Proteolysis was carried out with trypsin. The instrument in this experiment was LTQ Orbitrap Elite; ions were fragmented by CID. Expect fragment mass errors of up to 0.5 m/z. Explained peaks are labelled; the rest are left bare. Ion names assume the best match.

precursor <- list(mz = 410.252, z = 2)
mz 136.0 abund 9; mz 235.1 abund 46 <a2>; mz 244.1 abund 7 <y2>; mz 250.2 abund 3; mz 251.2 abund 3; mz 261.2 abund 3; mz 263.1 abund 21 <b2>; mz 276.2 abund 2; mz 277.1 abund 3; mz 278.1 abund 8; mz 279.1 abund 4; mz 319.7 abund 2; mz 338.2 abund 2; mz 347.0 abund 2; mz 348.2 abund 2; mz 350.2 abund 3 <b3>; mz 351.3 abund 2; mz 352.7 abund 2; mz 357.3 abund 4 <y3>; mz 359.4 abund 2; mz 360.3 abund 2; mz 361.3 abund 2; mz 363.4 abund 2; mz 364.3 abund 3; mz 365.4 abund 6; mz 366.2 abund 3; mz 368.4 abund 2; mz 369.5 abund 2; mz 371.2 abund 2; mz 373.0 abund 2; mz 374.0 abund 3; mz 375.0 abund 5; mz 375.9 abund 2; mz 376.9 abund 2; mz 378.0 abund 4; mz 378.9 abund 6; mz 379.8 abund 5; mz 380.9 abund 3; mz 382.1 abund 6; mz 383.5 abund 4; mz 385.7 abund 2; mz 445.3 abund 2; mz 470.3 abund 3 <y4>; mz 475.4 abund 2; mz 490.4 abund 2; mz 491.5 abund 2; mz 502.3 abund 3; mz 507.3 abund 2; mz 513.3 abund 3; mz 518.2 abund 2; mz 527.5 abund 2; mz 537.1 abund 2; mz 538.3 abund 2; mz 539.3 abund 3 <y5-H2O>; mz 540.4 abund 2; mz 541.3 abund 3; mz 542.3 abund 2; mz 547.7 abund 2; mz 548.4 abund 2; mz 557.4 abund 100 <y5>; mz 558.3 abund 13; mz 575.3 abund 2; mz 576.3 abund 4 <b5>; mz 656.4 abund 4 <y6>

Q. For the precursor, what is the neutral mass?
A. The value is 818.489 Da, the product of (m/z − 1.00728) and 2.

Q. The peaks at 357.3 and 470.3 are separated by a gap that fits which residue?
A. The observed gap, 113.0, agrees with the residue mass of leucine or isoleucine (L/I), 113.1.

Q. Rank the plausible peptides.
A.
- YVSLIPK [0.98]